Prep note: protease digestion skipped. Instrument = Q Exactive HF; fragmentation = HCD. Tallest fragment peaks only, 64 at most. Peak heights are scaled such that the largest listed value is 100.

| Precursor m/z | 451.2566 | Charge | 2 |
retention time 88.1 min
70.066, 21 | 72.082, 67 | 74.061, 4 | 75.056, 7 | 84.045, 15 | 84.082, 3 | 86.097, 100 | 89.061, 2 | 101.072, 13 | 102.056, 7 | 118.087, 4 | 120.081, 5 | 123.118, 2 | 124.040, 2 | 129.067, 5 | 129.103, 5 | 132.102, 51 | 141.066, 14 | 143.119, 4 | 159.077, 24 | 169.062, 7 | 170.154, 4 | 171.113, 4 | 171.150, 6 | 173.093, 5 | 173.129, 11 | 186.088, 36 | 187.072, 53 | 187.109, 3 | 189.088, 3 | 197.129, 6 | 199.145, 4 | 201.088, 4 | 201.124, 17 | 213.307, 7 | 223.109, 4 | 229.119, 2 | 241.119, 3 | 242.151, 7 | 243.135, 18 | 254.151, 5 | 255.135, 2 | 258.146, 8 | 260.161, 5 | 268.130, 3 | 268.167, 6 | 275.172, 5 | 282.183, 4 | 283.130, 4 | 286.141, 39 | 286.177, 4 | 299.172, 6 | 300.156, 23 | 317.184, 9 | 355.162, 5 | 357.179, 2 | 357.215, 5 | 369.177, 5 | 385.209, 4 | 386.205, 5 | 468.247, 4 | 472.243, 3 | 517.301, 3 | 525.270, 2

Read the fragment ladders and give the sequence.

With m/z 451.2566 and charge 2+, the precursor has a neutral mass of 900.499 Da.

y series, read from the C-terminus, starting from water plus a proton (19.018):
y1 132.102: +113.084 = L/I
y2 260.161: +128.059 = Q
y3 317.184: +57.023 = G
y5 517.301: +200.117 = a gap, perhaps L/I + S, or T + V
Going from the last y ion to the whole peptide (MH+): 384.20 = a stretch that the mass alone does not identify

Starting from a proton (1.007), the b series reads from the N-terminus:
b(n) 187.072: +186.065 = a gap, perhaps W, or A + D, or E + G
b(n) 286.141: +99.069 = V
b(n) 385.209: +99.068 = V
b(n) 472.243: +87.034 = S

Given the precursor mass, the b ion at 472.243 and the y ion at 317.184 break bonds that are 113.09 apart: L/I

Partial sequence: <186.065>VVSLGQL. Leu and Ile weigh the same, so both are written L.

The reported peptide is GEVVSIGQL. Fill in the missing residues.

186.065 = GE (calculated 186.064)
Its calculated mass is 900.492 Da, and the precursor gives 900.499.

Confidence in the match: 0.99
Ion assignments:
mz,ion
132.102,y1
260.161,y2
317.184,y3
517.301,y5
187.072,b2
286.141,b3
385.209,b4
472.243,b5
242.151,y2-H2O
243.135,y2-NH3
299.172,y3-H2O
300.156,y3-NH3
169.062,b2-H2O
268.130,b3-H2O
159.077,a2
258.146,a3
357.215,a4
143.119,internal IG-CO
171.113,internal IG
171.150,internal VV-CO
173.129,internal SI-CO
186.088,internal GQ
187.109,internal VS
199.145,internal VV
201.124,internal SI
229.119,internal EV
268.167,internal VVS-H2O
286.177,internal VVS
386.205,internal SIGQ
72.082,V immonium
84.045,E-H2O immonium
86.097,L/I immonium
101.072,Q immonium
102.056,E immonium